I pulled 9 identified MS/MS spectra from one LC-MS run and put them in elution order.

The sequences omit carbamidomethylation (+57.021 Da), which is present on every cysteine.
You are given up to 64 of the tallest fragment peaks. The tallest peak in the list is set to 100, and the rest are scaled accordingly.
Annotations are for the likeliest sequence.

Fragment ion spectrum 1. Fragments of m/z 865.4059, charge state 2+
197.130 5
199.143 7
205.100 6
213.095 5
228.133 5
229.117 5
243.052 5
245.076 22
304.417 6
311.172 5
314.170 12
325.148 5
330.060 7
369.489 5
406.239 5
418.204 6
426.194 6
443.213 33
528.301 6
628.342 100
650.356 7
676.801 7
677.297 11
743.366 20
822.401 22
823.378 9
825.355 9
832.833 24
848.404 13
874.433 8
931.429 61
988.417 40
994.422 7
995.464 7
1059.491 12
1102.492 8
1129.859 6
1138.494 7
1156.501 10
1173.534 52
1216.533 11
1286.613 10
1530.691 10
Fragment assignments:
y3+ +NER: 418.20
y5+ +PI: 628.34
y6+ +D: 743.37
y8+ +GM: 931.43
y9+ +Q: 1059.49
y10+ +N: 1173.53
y11+ +I: 1286.61
y13+ +DE: 1530.69
b2+ +VV: 199.14
b3+ +D: 314.17
b4+ +E: 443.21
y10-NH3+: 1156.50
int(IN): 228.13
int(DE): 245.08
Peptide call: VVDEINQGMDPINER selected as M+1, very likely
Modifications: none | Molecular formula: C71H117N21O27S | Calculated monoisotopic mass: 1727.8148 Da | Share of listed intensity explained: 57%

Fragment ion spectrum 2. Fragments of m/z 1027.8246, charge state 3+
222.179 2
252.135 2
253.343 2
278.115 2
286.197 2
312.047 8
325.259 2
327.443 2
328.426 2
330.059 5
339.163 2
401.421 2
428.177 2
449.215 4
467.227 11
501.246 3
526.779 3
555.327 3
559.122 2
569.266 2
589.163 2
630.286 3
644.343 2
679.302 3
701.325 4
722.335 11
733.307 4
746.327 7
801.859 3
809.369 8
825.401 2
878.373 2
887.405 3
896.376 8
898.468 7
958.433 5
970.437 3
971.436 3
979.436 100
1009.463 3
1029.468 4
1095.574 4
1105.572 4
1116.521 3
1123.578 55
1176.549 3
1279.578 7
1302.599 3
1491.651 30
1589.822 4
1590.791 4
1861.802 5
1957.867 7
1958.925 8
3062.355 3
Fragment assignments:
y3+ +YYR: 501.25
y4+ +E: 630.29
y5+ +A: 701.33
y6+ +W: 887.41
y7+ +A: 958.43
y8+ +A: 1029.47
y9+ +S: 1116.52
y10+ +Y: 1279.58
y12+ +PD: 1491.65
y12++: 746.33
y17+: 1957.87
y17++: 979.44
b5+: 555.33
b10+: 898.47
b12++ +PG: 526.78
b13+ +A: 1123.58
b18+: 1589.82
y13-NH3++: 801.86
y17-H2O++: 970.44
b13-H2O+: 1105.57
int(PPG): 252.14
int(PPGS): 339.16
int(SQPD): 428.18
int(PPGSQ): 467.23
Peptide call: KQAQVATGGGPGAPPGSQPDYSAAWAEYYR selected as M+1, very likely
Modifications: none | Molecular formula: C137H198N38O44 | Calculated monoisotopic mass: 3079.4424 Da | Share of listed intensity explained: 71%

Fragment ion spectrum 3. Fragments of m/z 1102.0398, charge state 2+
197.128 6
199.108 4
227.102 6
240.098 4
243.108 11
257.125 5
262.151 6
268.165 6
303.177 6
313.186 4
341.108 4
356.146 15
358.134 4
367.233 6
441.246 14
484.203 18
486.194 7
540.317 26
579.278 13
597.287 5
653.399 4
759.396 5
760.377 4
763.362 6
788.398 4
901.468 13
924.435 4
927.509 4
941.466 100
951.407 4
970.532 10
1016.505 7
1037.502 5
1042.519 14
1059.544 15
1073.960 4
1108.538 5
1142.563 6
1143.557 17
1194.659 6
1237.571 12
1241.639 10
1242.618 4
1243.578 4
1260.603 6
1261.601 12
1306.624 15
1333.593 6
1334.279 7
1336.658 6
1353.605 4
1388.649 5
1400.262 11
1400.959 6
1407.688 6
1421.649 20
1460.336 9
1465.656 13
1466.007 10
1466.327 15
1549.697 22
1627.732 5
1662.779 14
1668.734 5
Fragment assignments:
y2+ +SR: 262.15
y8+: 941.47
y9+ +T: 1042.52
y10+ +T: 1143.56
y11+ +Y: 1306.62
y12+ +D: 1421.65
y13+ +Q: 1549.70
y14+ +I: 1662.78
b3+ +ALQ: 313.19
b4+ +Q: 441.25
b5+ +V: 540.32
b6+ +I: 653.40
b9+ +QDY: 1059.54
y8-NH3+: 924.44
b10-H2O+: 1142.56
int(TP): 199.11
int(QQ): 257.13
Peptide call: ALQQVIQDYTTPPNEELSR selected as M+1, very likely
Modifications: none | Molecular formula: C95H152N26O34 | Calculated monoisotopic mass: 2201.0964 Da | Share of listed intensity explained: 46%

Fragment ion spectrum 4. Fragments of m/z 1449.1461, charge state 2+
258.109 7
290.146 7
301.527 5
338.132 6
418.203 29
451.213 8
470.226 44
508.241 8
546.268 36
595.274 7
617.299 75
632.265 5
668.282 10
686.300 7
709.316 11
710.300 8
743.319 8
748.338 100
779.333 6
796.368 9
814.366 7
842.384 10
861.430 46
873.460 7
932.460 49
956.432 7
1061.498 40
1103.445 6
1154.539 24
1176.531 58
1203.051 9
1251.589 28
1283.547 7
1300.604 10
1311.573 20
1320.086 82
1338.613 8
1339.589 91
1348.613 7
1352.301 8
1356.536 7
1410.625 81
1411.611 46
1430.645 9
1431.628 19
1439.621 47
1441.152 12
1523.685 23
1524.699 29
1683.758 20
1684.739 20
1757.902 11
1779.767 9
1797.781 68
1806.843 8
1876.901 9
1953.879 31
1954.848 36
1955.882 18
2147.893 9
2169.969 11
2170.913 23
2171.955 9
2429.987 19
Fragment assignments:
y2+ +DR: 290.15
y3+ +Q: 418.20
y4+ +Q: 546.27
y5+ +A: 617.30
y6+ +M: 748.34
y7+ +I: 861.43
y8+ +A: 932.46
y9+ +E: 1061.50
y10+ +D: 1176.53
y11+ +Y: 1339.59
y12+ +A: 1410.63
y14+ +CL: 1683.76
y14++: 842.38
y15+ +N: 1797.78
y17+ +GV: 1953.88
y19+ +SE: 2169.97
y24++: 1320.09
b2+ +QE: 258.11
b8+: 814.37
y15-H2O+: 1779.77
y24-NH3++: 1311.57
b3-NH3+: 338.13
b4-NH3+: 451.21
b5-NH3+: 508.24
b6-NH3+: 595.27
b7-H2O+: 709.32
b7-NH3+: 710.30
b13-NH3+: 1356.54
precursor-H2O++: 1439.62
int(PLGSD): 470.23
Peptide call: QEPLGSDSEGVNCLAYDEAIMAQQDR selected as M+1, very likely
Modifications: only the fixed ones | Molecular formula: C118H186N34O47S2 | Calculated monoisotopic mass: 2895.2651 Da | Share of listed intensity explained: 69%

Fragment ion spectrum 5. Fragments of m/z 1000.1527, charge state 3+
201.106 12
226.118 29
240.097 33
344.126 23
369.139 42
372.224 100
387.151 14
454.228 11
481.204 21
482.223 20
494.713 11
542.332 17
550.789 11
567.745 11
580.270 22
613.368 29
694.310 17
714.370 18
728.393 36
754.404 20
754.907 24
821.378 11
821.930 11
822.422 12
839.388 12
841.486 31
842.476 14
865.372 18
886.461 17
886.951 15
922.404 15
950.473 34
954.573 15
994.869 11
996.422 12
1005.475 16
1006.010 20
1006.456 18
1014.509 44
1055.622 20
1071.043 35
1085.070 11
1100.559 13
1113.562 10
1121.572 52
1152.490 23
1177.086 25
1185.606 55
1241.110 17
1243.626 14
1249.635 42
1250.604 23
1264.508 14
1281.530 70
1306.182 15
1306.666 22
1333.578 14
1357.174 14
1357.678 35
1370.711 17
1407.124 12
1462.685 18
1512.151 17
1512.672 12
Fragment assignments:
y10+: 1100.56
y10++: 550.79
y13++ +VLD: 714.37
y15++ +QS: 821.93
y16++ +E: 886.46
y17++ +Q: 950.47
y18++ +Q: 1014.51
y19++ +L: 1071.04
y20++ +T: 1121.57
y21++ +Q: 1185.61
y22++ +Q: 1249.64
y23++ +L: 1306.18
y24++ +E: 1370.71
b3+ +EQE: 387.15
b21++: 1241.11
y18-NH3++: 1006.01
y21-NH3++: 1177.09
b2-H2O+: 240.10
b3-H2O+: 369.14
b4-H2O+: 482.22
b7-H2O+: 839.39
Peptide call: EQELQQTLQQEQSVLDQLRGEAEAAR selected as M+1, very likely
Modifications: none | Molecular formula: C123H205N39O48 | Calculated monoisotopic mass: 2996.4799 Da | Share of listed intensity explained: 38%

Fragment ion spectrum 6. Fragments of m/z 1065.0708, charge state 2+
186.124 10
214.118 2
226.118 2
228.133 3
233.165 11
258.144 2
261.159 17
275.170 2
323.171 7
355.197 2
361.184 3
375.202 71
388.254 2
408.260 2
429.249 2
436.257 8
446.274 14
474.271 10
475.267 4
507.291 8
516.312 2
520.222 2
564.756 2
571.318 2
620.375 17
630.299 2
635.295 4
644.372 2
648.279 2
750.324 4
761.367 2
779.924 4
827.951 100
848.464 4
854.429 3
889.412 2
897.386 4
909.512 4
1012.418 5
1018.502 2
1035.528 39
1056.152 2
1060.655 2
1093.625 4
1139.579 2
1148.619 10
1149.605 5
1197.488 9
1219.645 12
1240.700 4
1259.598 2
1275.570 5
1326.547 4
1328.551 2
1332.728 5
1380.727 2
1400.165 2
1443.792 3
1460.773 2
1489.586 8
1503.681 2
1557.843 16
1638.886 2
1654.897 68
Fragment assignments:
y2+ +QK: 275.17
y3+ +L: 388.25
y4+ +Q: 516.31
y5+ +Q: 644.37
y8+ +PMY: 1035.53
y9+ +L: 1148.62
y10+ +A: 1219.65
y11+ +I: 1332.73
y12+ +Q: 1460.77
y13+ +P: 1557.84
y14+ +P: 1654.90
y14++: 827.95
b2+ +FI: 261.16
b3+ +N: 375.20
b4+ +V: 474.27
b5+ +P: 571.32
b8+ +PQI: 909.51
b10+ +AL: 1093.63
y2-NH3+: 258.14
y8-NH3+: 1018.50
a2+: 233.17
a4+: 446.27
int(NV-CO): 186.12
int(NV): 214.12
int(PQ): 226.12
int(IN): 228.13
int(PPQ): 323.17
int(PPQI): 436.26
int(PPQIA): 507.29
int(PMYQ): 520.22
int(PPQIAL): 620.38
int(PMYQQ): 648.28
int(PMYQQL): 761.37
Peptide call: FINVPPQIALPMYQQLQK selected as M+1, very likely
Modifications: none | Molecular formula: C100H158N24O25S | Calculated monoisotopic mass: 2127.1551 Da | Share of listed intensity explained: 82%

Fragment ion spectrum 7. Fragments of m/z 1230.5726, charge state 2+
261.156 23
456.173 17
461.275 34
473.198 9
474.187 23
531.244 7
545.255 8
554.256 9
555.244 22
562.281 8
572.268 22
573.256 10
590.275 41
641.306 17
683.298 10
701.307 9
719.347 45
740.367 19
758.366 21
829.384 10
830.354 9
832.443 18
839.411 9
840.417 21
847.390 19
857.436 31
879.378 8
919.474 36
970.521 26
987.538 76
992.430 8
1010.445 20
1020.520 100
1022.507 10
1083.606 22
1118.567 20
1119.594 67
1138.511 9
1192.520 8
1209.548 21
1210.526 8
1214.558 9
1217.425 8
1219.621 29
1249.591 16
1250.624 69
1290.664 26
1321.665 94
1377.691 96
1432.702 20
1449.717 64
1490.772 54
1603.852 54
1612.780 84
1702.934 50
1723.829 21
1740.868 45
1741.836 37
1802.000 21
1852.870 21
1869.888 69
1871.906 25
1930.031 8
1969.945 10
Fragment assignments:
y2+ +NK: 261.16
y4+ +SL: 461.28
y6+ +EE: 719.35
y7+ +L: 832.44
y8+ +S: 919.47
y9+ +T: 1020.52
y10+ +V: 1119.59
y11+ +M: 1250.62
y12+ +A: 1321.67
y13+ +Q: 1449.72
y14+ +Y: 1612.78
y15+ +Q: 1740.87
b6+: 590.28
b8+ +EQ: 847.39
b9+ +Y: 1010.45
b10+ +Q: 1138.51
b11+ +A: 1209.55
b17+: 1869.89
y13-NH3+: 1432.70
y15-NH3+: 1723.83
y16-NH3+: 1852.87
b5-H2O+: 473.20
b5-NH3+: 474.19
b6-H2O+: 572.27
b6-NH3+: 573.26
b7-H2O+: 701.31
b8-H2O+: 829.38
b8-NH3+: 830.35
b9-H2O+: 992.43
b11-NH3+: 1192.52
a6+: 562.28
Peptide call: TSTSNVEQYQAMVTSLEESLNK selected as M+1, very likely
Modifications: none | Molecular formula: C102H167N27O41S | Calculated monoisotopic mass: 2458.1533 Da | Share of listed intensity explained: 56%

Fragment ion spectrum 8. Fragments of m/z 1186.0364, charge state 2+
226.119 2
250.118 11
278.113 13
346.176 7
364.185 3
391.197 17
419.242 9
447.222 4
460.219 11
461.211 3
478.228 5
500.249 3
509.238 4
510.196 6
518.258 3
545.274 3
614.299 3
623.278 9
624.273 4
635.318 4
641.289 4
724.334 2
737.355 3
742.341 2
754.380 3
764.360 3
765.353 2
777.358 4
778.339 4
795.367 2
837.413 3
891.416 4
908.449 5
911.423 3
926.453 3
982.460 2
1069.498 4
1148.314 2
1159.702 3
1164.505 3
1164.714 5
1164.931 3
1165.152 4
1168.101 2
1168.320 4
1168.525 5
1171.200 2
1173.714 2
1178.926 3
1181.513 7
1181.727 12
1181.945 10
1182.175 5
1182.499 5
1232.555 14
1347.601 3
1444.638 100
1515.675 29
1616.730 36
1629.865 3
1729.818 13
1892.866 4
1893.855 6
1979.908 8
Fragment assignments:
y3+ +IMR: 419.24
y5+ +TD: 635.32
y6+ +E: 764.36
y7+ +F: 911.42
y8+ +A: 982.46
y9+ +S: 1069.50
y10+ +Y: 1232.56
y11+ +D: 1347.60
y12+ +P: 1444.64
y13+ +A: 1515.68
y14+ +T: 1616.73
y15+ +L: 1729.82
y16+ +Y: 1892.87
y17+ +S: 1979.91
b2+ +NY: 278.11
b3+ +L: 391.20
b4+ +S: 478.23
b5+ +Y: 641.29
b6+ +L: 754.38
b8+ +TA: 926.45
b4-H2O+: 460.22
b4-NH3+: 461.21
b5-H2O+: 623.28
b5-NH3+: 624.27
b6-NH3+: 737.36
b7-H2O+: 837.41
b8-H2O+: 908.45
a2+: 250.12
int(YLS-H2O): 346.18
int(YLS): 364.19
y16+ isotope: 1893.86
Peptide call: NYLSYLTAPDYSAFETDIMR selected as M+1, very likely
Modifications: none | Molecular formula: C107H156N24O35S | Calculated monoisotopic mass: 2369.0886 Da | Share of listed intensity explained: 73%

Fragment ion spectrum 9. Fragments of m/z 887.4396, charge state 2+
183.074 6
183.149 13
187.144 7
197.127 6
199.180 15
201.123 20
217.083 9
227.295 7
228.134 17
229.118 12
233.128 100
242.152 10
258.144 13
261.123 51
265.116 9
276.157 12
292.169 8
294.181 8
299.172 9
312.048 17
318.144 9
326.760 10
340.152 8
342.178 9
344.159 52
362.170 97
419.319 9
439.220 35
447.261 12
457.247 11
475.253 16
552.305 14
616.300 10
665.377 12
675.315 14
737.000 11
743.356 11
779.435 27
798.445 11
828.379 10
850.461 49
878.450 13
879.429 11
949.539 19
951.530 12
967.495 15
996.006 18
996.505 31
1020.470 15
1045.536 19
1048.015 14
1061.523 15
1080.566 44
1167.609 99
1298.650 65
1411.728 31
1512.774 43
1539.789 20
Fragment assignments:
y2+ +EK: 276.16
y3+ +Y: 439.22
y4+ +L: 552.31
y5+ +L: 665.38
y6+ +N: 779.44
y7+ +A: 850.46
y8+ +V: 949.54
y9+ +M: 1080.57
y10+ +S: 1167.61
y11+ +M: 1298.65
y12+ +L: 1411.73
y13+ +T: 1512.77
b2+ +PY: 261.12
b3+ +T: 362.17
b4+ +L: 475.25
y2-H2O+: 258.14
b3-H2O+: 344.16
b4-H2O+: 457.25
b6-H2O+: 675.32
a2+: 233.13
a4+: 447.26
precursor-NH3++: 878.45
int(NL): 228.13
int(YT): 265.12
int(ANL): 299.17
Peptide call: PYTLMSMVANLLYEK selected as M+1, very likely
Modifications: none | Molecular formula: C81H129N17O23S2 | Calculated monoisotopic mass: 1771.8889 Da | Share of listed intensity explained: 68%

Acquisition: The material is from Homo sapiens. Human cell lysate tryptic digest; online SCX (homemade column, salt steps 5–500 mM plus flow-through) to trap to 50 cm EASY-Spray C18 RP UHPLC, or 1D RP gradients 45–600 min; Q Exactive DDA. Conditions of this sample: material: cell lysate tryptic digest; method: 1D RP UHPLC-MS/MS, 480 min gradient. The proteins were cleaved with trypsin. Method used for fragmentation: HCD.